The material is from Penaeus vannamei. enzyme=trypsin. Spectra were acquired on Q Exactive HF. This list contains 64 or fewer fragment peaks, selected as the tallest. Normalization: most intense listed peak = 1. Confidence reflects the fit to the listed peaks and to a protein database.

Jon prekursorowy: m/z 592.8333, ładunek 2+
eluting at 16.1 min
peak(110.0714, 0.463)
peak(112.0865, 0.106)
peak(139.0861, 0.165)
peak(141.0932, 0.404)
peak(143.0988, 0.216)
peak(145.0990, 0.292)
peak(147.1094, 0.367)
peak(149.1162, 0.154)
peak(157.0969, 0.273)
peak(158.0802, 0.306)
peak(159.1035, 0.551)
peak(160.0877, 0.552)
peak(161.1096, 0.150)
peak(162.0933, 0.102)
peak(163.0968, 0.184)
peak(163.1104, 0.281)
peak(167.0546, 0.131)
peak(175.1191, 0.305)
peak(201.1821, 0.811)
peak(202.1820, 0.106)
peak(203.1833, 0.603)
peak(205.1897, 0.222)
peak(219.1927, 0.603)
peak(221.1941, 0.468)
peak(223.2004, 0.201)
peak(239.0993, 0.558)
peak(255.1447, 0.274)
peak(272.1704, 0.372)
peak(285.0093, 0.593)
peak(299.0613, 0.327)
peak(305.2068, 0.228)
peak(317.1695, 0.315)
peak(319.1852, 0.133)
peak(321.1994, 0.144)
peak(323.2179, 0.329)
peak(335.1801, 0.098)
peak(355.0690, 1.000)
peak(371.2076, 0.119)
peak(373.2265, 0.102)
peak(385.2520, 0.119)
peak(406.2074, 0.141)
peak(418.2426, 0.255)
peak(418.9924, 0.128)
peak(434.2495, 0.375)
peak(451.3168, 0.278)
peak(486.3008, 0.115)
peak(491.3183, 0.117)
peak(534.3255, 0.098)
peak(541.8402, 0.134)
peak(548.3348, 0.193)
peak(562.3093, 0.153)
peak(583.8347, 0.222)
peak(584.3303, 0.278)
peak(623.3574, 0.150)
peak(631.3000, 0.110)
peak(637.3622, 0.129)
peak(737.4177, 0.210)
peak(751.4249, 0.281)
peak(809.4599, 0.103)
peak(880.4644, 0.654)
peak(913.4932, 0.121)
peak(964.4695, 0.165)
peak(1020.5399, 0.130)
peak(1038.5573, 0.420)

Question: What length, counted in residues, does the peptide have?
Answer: 7 residues long.

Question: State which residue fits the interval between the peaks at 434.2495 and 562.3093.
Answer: The two peaks differ by 128.0598; this matches glutamine (Q), residue mass 128.0586.

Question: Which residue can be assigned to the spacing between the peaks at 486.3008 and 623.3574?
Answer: The residue matching the gap of 137.0566 is histidine (H), residue mass 137.0589.

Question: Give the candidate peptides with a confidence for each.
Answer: (+304.21)-EQHTLPR, probability 0.99

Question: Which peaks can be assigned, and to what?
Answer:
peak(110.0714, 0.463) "immonium H"
peak(112.0865, 0.106) "immonium R-NH3"
peak(139.0861, 0.165) "?"
peak(141.0932, 0.404) "?"
peak(143.0988, 0.216) "?"
peak(145.0990, 0.292) "?"
peak(147.1094, 0.367) "?"
peak(149.1162, 0.154) "?"
peak(157.0969, 0.273) "?"
peak(158.0802, 0.306) "?"
peak(159.1035, 0.551) "?"
peak(160.0877, 0.552) "?"
peak(161.1096, 0.150) "?"
peak(162.0933, 0.102) "?"
peak(163.0968, 0.184) "?"
peak(163.1104, 0.281) "?"
peak(167.0546, 0.131) "?"
peak(175.1191, 0.305) "y1"
peak(201.1821, 0.811) "?"
peak(202.1820, 0.106) "?"
peak(203.1833, 0.603) "?"
peak(205.1897, 0.222) "?"
peak(219.1927, 0.603) "?"
peak(221.1941, 0.468) "?"
peak(223.2004, 0.201) "?"
peak(239.0993, 0.558) "?"
peak(255.1447, 0.274) "y2-NH3"
peak(272.1704, 0.372) "y2"
peak(285.0093, 0.593) "?"
peak(299.0613, 0.327) "?"
peak(305.2068, 0.228) "?"
peak(317.1695, 0.315) "?"
peak(319.1852, 0.133) "?"
peak(321.1994, 0.144) "?"
peak(323.2179, 0.329) "?"
peak(335.1801, 0.098) "?"
peak(355.0690, 1.000) "?"
peak(371.2076, 0.119) "?"
peak(373.2265, 0.102) "?"
peak(385.2520, 0.119) "y3"
peak(406.2074, 0.141) "?"
peak(418.2426, 0.255) "?"
peak(418.9924, 0.128) "?"
peak(434.2495, 0.375) "b1"
peak(451.3168, 0.278) "?"
peak(486.3008, 0.115) "y4"
peak(491.3183, 0.117) "?"
peak(534.3255, 0.098) "a2"
peak(541.8402, 0.134) "?"
peak(548.3348, 0.193) "?"
peak(562.3093, 0.153) "b2"
peak(583.8347, 0.222) "precursor-H2O 2+"
peak(584.3303, 0.278) "precursor-NH3 2+"
peak(623.3574, 0.150) "y5"
peak(631.3000, 0.110) "?"
peak(637.3622, 0.129) "?"
peak(737.4177, 0.210) "?"
peak(751.4249, 0.281) "y6"
peak(809.4599, 0.103) "?"
peak(880.4644, 0.654) "?"
peak(913.4932, 0.121) "b5"
peak(964.4695, 0.165) "?"
peak(1020.5399, 0.130) "?"
peak(1038.5573, 0.420) "?"

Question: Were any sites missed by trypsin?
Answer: No, none.